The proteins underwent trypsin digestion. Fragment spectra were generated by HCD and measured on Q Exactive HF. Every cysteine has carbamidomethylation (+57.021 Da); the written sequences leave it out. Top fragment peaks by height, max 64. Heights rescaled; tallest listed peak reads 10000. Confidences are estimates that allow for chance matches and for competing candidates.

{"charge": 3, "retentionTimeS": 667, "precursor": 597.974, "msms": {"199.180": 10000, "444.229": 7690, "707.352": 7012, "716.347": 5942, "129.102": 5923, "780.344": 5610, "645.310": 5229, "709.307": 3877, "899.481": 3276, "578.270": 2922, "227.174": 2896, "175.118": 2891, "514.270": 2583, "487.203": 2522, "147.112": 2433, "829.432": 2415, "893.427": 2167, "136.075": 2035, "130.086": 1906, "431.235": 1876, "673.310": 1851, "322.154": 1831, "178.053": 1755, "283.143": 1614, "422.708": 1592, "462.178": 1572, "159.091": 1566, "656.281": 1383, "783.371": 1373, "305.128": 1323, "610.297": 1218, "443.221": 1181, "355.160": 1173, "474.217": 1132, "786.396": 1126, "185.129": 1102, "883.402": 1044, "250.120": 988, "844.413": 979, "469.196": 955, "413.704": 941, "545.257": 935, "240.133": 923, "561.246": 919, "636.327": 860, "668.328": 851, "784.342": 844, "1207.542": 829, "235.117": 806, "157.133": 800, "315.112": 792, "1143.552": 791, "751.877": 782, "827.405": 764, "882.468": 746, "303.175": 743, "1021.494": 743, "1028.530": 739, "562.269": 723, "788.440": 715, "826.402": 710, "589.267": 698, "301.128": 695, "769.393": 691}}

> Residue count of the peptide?
15 residues in total.

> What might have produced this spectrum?
LLTEKDAQIAMM[Oxidation]QQR
P(correct): 0.95

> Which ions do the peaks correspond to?
175.118 y1, 199.180 a2, 227.174 b2, 303.175 y2, 355.160 y5++, 431.235 y3, 443.221 int KDAQ, 444.229 int QIAM, 474.217 int TEKD, 514.270 y4-CH4SO, 561.246 y4-NH3, 578.270 y4, 636.327 y11-CH4SO++, 645.310 y5-CH4SO, 668.328 y11++, 709.307 y5, 716.347 y6-CH4SO, 780.344 y6, 783.371 y13++, 829.432 y7-CH4SO, 882.468 b8-NH3, 893.427 y7, 899.481 b8, 1021.494 y8, 1028.530 y9-CH4SO, 1143.552 y10-CH4SO, 1207.542 y10

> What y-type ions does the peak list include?
y1, y2, y3, y4, y5, y6, y7, y8, y10, y11 and y13.

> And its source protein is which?
Nuclear mitotic apparatus protein 1 (NUMA1, Q14980), residues 243 to 257.

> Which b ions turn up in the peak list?
b2 and b8.